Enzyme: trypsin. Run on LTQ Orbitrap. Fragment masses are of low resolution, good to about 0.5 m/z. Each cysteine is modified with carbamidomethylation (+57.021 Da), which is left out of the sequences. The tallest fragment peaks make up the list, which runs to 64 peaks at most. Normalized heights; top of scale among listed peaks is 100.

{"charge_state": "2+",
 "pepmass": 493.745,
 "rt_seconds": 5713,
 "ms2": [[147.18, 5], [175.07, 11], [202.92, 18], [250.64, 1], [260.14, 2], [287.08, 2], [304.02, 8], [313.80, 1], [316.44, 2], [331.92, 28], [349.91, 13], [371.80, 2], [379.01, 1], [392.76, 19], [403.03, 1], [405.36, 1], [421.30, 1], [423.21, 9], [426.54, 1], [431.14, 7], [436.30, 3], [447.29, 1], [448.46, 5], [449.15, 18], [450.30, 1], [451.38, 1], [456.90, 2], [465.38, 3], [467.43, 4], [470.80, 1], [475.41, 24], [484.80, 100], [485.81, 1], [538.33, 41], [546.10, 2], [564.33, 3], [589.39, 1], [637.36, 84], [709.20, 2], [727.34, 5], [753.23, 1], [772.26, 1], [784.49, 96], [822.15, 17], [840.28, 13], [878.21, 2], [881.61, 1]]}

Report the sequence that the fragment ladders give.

Converting the precursor at m/z 493.745 (2+) to neutral mass gives 985.475 Da.

For the y series, read from the C-terminus and start from water plus a proton (19.018):
y1 147.18: +128.16 = K/Q
y2 260.14: +112.96 = L/I
y3 423.21: +163.07 = Y
y4 538.33: +115.12 = D
y5 637.36: +99.03 = V
y6 784.49: +147.13 = F
What is left from the last y ion to MH+: 201.99 = a mass that would fit A + M, or D + S, or T + T

b ladder (N-terminus first), start = proton (1.007):
b2 202.92: +201.91 = a mass that would fit A + M, or D + S, or T + T
b3 349.91: +146.99 = F
b4 449.15: +99.24 = V
b5 564.33: +115.18 = D
b6 727.34: +163.01 = Y
b7 840.28: +112.94 = L/I
Interval from the last b ion to the full peptide (MH+ less H2O): 128.19 = K/Q

Combined: (201.91 Da)FVDYL(K/Q). These steps give only the mass of each gap. Leu and Ile weigh the same, so both are written L.

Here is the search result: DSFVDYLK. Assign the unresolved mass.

DS weighs 202.059, for the gap of 201.91.
The whole peptide comes to 985.476 Da, against 985.475 measured.

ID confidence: 0.99
Assigned peaks: {"prec-18^2": 484.80, "y6": 784.49, "y5": 637.36, "y4": 538.33, "b3-18": 331.92, "y6^2": 392.76, "b2": 202.92, "b4": 449.15, "b7-18": 822.15, "b3": 349.91, "b7": 840.28, "a2": 175.07, "y3": 423.21, "b4-18": 431.14, "b6": 727.34, "y1": 147.18, "b5": 564.33, "y7^2": 436.30, "y2": 260.14, "b6-18": 709.20, "b5-18": 546.10, "b4 M+1": 450.30}